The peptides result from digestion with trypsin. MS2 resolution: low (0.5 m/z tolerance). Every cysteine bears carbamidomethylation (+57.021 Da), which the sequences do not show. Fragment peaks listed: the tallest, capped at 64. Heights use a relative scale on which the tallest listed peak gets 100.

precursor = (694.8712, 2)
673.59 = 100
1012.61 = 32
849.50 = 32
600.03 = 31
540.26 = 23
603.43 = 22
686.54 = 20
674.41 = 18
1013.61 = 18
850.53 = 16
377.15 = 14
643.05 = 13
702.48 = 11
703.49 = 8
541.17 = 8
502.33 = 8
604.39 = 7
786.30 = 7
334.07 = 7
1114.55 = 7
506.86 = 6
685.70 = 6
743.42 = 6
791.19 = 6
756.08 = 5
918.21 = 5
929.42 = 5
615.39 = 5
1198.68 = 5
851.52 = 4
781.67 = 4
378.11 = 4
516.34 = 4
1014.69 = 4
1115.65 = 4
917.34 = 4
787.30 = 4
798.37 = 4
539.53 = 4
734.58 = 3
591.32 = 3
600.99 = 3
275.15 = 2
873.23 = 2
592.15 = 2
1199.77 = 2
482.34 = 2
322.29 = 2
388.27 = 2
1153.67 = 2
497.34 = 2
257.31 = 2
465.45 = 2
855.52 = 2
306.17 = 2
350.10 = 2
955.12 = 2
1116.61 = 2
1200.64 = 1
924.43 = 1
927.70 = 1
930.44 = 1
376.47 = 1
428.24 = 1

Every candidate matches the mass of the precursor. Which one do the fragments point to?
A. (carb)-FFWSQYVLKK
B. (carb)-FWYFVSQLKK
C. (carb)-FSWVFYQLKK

Answer: B

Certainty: fairly high, 90%
Annotation: 275.15 is y2 | 377.15 is b2 | 378.11 is b2 isotope | 388.27 is y3 | 506.86 is y8^2+ | 516.34 is y4 | 540.26 is b3 | 541.17 is b3 isotope | 600.03 is y9^2+ | 603.43 is y5 | 604.39 is y5 isotope | 702.48 is y6 | 786.30 is b5 | 787.30 is b5 isotope | 849.50 is y7 | 850.53 is y7 isotope | 1012.61 is y8 | 1013.61 is y8 isotope | 1114.55 is b8 | 1115.65 is b8 isotope | 1198.68 is y9 | 1199.77 is y9 isotope